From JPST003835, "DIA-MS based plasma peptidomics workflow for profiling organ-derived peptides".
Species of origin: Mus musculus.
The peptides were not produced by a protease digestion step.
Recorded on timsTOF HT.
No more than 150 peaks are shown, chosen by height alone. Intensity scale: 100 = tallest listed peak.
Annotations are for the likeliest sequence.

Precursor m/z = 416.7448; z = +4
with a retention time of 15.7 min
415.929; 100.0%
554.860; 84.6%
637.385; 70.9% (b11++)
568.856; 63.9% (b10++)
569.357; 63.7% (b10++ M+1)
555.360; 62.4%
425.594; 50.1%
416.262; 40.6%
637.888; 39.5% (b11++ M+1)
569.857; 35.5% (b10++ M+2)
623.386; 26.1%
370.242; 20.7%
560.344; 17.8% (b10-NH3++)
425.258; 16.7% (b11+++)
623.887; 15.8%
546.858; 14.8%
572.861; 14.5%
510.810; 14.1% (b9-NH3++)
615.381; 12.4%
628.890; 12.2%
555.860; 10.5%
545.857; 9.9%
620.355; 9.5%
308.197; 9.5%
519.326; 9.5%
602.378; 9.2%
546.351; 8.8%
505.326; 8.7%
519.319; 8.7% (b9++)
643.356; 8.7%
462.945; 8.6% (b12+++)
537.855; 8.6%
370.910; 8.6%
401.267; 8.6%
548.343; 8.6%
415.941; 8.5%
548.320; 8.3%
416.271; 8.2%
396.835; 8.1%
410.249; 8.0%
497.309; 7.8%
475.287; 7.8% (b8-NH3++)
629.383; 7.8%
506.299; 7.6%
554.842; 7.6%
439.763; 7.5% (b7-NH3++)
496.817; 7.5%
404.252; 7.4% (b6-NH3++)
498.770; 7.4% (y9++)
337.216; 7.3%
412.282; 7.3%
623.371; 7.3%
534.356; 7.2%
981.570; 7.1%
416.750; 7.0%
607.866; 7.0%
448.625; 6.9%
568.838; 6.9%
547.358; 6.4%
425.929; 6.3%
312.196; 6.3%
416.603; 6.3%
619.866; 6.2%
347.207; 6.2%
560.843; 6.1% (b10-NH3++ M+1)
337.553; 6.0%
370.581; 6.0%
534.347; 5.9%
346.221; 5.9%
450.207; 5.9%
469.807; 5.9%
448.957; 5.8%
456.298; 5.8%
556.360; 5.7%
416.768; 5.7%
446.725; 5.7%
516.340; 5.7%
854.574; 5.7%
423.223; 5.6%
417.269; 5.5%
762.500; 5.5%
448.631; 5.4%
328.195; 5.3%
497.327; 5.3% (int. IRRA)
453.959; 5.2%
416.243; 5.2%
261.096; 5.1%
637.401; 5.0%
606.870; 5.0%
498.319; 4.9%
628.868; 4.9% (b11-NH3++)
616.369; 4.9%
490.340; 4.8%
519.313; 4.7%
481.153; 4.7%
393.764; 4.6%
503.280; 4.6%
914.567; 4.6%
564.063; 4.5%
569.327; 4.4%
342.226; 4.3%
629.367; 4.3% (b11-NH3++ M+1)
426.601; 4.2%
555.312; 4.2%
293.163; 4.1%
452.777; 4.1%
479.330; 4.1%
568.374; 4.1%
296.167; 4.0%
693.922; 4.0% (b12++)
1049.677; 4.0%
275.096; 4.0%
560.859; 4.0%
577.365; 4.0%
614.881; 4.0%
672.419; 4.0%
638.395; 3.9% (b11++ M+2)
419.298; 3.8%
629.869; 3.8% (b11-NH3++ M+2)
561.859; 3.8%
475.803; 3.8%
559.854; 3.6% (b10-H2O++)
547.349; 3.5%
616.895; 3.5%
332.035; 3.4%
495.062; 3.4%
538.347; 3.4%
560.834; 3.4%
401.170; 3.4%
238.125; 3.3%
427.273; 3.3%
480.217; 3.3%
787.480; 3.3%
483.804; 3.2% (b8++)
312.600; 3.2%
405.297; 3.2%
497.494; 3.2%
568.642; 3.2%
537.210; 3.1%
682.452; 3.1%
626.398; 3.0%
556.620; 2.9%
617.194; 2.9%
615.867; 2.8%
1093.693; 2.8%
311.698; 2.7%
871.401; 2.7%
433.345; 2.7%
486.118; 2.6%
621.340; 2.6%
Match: ERLIRRAAAVHLMQ (prob. 0.90)
PTMs: none
Elemental formula: C71H126N26O18S
Intensity explained: 27%
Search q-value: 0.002
From protein: Tetratricopeptide repeat protein 38 (Ttc38, A3KMP2)
Taxon: Mus musculus
Observed mass: 1662.950 Da